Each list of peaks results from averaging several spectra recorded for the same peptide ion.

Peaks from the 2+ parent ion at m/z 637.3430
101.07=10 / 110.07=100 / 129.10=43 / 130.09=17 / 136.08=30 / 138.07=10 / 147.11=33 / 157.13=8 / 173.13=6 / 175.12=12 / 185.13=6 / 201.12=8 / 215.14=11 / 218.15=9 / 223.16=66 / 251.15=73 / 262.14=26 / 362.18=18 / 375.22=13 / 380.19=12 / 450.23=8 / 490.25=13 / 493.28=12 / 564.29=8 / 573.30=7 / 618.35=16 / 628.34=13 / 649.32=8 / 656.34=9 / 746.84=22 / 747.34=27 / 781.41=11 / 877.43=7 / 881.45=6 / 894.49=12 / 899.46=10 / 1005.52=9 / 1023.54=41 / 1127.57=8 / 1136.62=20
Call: HLELYKDIDK
How sure: almost certain, 99%
Modified residues: none | Chemical formula: C58H92N14O18 | Theoretical neutral mass: 1272.6714 Da | Matched intensity: 81% | Cleavages seen: 9 of 9 | Taxon: Escherichia coli
Matched peaks: 110.07 imm H, 129.10 y(1)-18, 130.09 y(1)-17, 136.08 imm Y, 147.11 y(1), 223.16 a(2), 251.15 b(2), 262.14 y(2), 362.18 b(3)-18, 375.22 y(3), 380.19 b(3), 450.23 b(7)^2, 490.25 y(4), 493.28 b(4), 564.29 b(9)^2, 618.35 y(5), 628.34 prec-18^2, 656.34 b(5), 781.41 y(6), 881.45 b(7)-18, 894.49 y(7), 899.46 b(7), 1005.52 y(8)-18, 1023.54 y(8), 1127.57 b(9), 1136.62 y(9)

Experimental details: The sample was prepared from Escherichia coli. Fragmentation = HCD.